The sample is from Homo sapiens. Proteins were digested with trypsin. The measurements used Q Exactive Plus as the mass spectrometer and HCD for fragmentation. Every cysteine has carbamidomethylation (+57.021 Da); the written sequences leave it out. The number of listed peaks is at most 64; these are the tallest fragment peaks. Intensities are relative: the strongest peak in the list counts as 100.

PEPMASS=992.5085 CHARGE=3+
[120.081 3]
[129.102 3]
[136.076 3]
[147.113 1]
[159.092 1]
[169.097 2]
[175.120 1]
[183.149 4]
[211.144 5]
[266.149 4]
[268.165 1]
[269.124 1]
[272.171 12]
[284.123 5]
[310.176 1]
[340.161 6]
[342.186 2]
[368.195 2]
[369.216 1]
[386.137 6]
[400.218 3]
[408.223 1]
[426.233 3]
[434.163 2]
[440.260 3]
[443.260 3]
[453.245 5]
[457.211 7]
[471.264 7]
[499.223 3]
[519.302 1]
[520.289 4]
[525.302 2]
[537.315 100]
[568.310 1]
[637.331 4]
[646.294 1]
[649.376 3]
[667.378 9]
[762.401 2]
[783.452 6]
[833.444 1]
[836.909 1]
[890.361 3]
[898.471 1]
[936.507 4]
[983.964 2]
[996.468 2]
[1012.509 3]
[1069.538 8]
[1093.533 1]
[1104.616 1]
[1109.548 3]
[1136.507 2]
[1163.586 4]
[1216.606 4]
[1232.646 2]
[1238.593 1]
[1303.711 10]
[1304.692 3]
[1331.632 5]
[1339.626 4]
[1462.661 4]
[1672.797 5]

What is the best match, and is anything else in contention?
AGLSAAPVPTAPAAGAPLMDFGNDFVPPAPR
Match probability: 99%

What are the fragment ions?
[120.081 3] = immonium F
[129.102 3] = none
[136.076 3] = none
[147.113 1] = none
[159.092 1] = none
[169.097 2] = int. AP
[175.120 1] = y1
[183.149 4] = int. PL-CO
[211.144 5] = int. PL
[266.149 4] = int. PPA
[268.165 1] = int. APV
[269.124 1] = none
[272.171 12] = y2
[284.123 5] = none
[310.176 1] = y6-NH3²⁺
[340.161 6] = none
[342.186 2] = int. PLM
[368.195 2] = int. PAAGA
[369.216 1] = none
[386.137 6] = none
[400.218 3] = b5
[408.223 1] = none
[426.233 3] = none
[434.163 2] = int. DFGN
[440.260 3] = y4
[443.260 3] = a6
[453.245 5] = b6-H2O
[457.211 7] = int. PLMD
[471.264 7] = b6
[499.223 3] = none
[519.302 1] = none
[520.289 4] = y5-NH3
[525.302 2] = none
[537.315 100] = y5
[568.310 1] = b7
[637.331 4] = none
[646.294 1] = none
[649.376 3] = b8-H2O
[667.378 9] = b8
[762.401 2] = none
[783.452 6] = y7
[833.444 1] = none
[836.909 1] = y15²⁺
[890.361 3] = none
[898.471 1] = y8
[936.507 4] = b11
[983.964 2] = none
[996.468 2] = none
[1012.509 3] = y9
[1069.538 8] = y10
[1093.533 1] = none
[1104.616 1] = b13
[1109.548 3] = none
[1136.507 2] = none
[1163.586 4] = none
[1216.606 4] = y11
[1232.646 2] = b15
[1238.593 1] = none
[1303.711 10] = b16
[1304.692 3] = none
[1331.632 5] = y12
[1339.626 4] = none
[1462.661 4] = y13
[1672.797 5] = y15

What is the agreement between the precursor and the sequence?
theoretical_mz=992.5076; error=+0.9 ppm.

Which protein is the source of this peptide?
Reticulon-4 (RTN4, Q9NQC3), residues 61 to 91.

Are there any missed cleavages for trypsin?
Zero.